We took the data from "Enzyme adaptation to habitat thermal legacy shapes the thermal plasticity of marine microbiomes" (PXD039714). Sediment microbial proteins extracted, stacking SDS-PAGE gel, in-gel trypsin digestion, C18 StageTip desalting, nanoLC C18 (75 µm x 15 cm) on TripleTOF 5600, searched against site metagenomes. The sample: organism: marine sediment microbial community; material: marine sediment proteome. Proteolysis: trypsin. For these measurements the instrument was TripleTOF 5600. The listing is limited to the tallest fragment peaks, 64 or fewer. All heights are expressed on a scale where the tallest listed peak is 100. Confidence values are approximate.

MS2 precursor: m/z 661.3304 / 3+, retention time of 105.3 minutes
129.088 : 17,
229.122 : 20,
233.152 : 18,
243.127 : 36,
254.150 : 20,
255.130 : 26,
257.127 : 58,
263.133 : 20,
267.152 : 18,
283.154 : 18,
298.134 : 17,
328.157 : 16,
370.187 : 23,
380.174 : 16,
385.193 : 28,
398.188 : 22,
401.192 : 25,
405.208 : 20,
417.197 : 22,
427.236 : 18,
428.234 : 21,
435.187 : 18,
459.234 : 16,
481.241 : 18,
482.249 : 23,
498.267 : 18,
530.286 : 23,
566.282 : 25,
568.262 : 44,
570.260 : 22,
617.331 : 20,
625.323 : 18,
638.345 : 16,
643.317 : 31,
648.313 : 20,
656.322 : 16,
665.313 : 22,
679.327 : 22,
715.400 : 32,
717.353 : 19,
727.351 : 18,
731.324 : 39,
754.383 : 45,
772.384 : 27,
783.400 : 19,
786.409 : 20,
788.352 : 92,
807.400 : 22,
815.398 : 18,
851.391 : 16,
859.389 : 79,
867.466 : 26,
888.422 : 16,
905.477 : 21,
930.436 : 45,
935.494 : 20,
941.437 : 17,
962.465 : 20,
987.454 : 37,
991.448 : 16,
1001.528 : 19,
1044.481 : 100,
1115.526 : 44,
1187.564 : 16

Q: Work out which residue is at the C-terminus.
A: Arginine (R)

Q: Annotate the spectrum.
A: y(3) = 405.208, y(4) = 568.262, y(5) = 731.324, y(6) = 788.352, y(7) = 859.389, y(8) = 930.436, y(9) = 987.454, y(10) = 1044.481, y(11) = 1115.526, b(3) = 257.127, b(5) = 427.236, b(6) = 498.267, b(10) = 754.383, b(11) = 867.466, b(6)-17 = 481.241

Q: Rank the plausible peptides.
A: {"NAAIGAAGGALAGGAAGYYTER": "near certain"}

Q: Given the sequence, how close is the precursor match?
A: m/z (calc) = 661.3291; error = +2.0 ppm.

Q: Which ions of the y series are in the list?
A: y3, y4, y5, y6, y7, y8, y9, y10 and y11.

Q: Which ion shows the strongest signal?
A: m/z 1044.481, ion y(10), the last 10 residues (GGAAGYYTER), charge 1+.